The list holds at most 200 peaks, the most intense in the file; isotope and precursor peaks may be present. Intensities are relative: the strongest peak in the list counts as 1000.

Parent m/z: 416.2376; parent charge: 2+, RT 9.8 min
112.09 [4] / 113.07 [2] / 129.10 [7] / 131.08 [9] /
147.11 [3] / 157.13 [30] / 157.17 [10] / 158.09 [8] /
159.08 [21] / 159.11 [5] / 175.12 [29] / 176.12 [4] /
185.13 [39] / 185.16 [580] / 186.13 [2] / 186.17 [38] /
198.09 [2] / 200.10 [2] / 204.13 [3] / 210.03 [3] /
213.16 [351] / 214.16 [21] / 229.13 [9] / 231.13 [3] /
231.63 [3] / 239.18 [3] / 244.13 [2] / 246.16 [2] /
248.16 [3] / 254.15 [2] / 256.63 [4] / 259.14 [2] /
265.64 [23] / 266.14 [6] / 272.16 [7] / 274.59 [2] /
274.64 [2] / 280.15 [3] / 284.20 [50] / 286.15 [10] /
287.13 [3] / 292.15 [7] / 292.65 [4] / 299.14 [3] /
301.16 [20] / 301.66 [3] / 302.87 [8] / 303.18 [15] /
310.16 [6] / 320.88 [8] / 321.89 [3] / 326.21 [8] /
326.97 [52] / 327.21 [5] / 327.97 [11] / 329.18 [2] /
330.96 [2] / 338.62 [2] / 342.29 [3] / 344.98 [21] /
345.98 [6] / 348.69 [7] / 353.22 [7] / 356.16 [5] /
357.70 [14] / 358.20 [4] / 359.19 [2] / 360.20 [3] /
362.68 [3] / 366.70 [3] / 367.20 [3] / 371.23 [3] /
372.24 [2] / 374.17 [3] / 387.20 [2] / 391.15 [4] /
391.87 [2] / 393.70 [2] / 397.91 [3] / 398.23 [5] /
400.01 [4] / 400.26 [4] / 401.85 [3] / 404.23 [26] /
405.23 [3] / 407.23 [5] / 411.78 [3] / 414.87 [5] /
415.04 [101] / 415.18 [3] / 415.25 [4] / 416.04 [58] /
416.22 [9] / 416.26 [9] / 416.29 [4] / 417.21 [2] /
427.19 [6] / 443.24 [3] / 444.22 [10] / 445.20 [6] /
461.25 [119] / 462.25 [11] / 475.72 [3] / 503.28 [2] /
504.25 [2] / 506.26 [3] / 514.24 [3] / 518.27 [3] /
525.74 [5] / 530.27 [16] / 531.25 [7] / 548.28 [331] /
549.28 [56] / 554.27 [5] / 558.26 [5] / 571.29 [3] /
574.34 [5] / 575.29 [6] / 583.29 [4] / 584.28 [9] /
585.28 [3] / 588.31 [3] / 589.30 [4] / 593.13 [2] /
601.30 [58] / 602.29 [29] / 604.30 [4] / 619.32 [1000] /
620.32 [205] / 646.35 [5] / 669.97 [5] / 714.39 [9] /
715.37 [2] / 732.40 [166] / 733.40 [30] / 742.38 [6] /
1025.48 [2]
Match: VLASGTGAR, very high
Modifications: none | Elemental formula: C34H62N12O12 | Error: -0.4 ppm | Bond coverage: 8 of 8 | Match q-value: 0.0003
Annotated peaks:
619.32,y7
185.16,a2
213.16,b2
548.28,y6
620.32,y7 iso1
732.40,y8
461.25,y5
601.30,y7-H2O
549.28,y6 iso1
284.20,b3
185.13,int(LA)
186.17,a2 iso1
733.40,y8 iso1
157.13,int(LA-CO)
175.12,y1
602.29,y7-NH3
404.23,y4
265.64,y6-H2O^2
214.16,b2 iso1
159.08,int(AS)
301.16,y7-H2O^2
530.27,y6-H2O
303.18,y3
357.70,y8-H2O^2
462.25,y5 iso1
286.15,y3-NH3
444.22,y5-NH3
714.39,y8-H2O
131.08,int(AS-CO)
229.13,y2-NH3
158.09,y1-NH3
531.25,y6-NH3
272.16,int(LAS)
353.22,b4-H2O
266.14,y6-H2O^2 iso1
310.16,y7^2
407.23,parent-H2O^2
358.20,y8-H2O^2 iso1
112.09,immonium R-NH3
176.12,y1 iso1
301.66,y7-H2O^2 iso1
371.23,b4
366.70,y8^2
405.23,y4 iso1
287.13,int(GTGA)
367.20,y8^2 iso1
443.24,y5-H2O
231.13,y5^2
254.15,int(LAS-H2O)
274.64,y6^2
715.37,y8-NH3
387.20,y4-NH3
246.16,y2
329.18,int(LASG)
186.13,int(LA) iso1

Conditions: Peptides were produced with trypsin as the protease. The measurements were made on Orbitrap Astral.